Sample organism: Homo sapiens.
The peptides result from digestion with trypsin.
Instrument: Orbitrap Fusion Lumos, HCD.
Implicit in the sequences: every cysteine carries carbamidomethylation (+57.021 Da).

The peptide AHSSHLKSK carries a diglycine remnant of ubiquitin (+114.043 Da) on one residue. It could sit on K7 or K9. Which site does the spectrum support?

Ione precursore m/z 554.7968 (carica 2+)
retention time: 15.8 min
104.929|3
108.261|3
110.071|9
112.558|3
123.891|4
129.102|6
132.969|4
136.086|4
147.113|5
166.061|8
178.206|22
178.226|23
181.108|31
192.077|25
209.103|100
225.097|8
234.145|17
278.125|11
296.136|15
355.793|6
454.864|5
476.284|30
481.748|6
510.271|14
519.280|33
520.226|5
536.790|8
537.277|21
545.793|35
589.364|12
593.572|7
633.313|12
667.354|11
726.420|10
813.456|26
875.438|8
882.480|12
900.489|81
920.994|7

The ions y(2) at 234.145, b(8)++ at 481.748 and b(7) at 875.438 fit K7 and not K9. The residue carrying it is K7: AHSSHLK[GG]SK.

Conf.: 0.99
Peak annotations: 110.07: imm(H), 129.10: y(1)-H2O, 147.11: y(1), 181.11: a(2), 209.10: b(2), 225.10: int. HS, 234.15: y(2), 278.13: b(3)-H2O, 296.14: b(3), 476.28: y(3), 481.75: b(8)++, 510.27: y(8)-H2O++, 519.28: y(8)++, 520.23: b(5), 545.79: prec-H2O++, 589.36: y(4), 633.31: b(6), 726.42: y(5), 813.46: y(6), 875.44: b(7), 882.48: y(7)-H2O, 900.49: y(7)